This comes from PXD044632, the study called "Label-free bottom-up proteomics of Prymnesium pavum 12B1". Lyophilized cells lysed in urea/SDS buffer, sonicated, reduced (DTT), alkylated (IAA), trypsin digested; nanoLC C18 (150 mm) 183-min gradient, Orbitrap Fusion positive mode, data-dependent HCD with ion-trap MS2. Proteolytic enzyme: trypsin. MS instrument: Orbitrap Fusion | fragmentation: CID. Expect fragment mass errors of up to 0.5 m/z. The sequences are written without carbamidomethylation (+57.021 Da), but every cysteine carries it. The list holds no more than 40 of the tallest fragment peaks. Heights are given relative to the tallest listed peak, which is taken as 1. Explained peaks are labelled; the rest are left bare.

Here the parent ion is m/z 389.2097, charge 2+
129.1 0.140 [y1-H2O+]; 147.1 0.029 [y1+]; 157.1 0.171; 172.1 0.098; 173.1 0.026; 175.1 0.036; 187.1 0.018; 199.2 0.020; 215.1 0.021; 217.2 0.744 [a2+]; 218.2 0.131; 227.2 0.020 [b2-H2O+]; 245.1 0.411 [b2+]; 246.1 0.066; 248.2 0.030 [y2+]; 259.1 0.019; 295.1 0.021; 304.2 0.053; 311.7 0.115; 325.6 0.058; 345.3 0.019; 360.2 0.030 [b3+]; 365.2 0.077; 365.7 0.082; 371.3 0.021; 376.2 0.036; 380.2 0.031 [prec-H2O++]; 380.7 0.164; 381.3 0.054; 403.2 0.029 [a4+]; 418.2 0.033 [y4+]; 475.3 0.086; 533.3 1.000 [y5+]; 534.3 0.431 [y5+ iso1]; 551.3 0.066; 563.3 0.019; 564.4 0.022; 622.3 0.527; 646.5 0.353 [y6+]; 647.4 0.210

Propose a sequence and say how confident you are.
  MIDAVTK	probable

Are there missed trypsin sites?
None present.